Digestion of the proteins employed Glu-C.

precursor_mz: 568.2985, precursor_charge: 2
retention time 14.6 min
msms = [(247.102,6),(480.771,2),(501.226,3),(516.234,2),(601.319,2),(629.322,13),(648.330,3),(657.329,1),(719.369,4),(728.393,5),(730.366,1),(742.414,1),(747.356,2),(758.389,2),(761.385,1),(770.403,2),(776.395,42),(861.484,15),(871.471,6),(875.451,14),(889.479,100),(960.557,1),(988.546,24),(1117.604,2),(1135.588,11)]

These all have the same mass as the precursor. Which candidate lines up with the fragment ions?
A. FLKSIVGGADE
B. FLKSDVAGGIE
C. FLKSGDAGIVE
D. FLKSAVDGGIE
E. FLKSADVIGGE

FLKSGDAGIVE, option C.

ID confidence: 0.99
Explained peaks: b6 648.330, b7 719.369, y8 747.356, b8-H2O 758.389, b8 776.395, a9 861.484, b9-H2O 871.471, y9 875.451, b9 889.479, a10 960.557, b10 988.546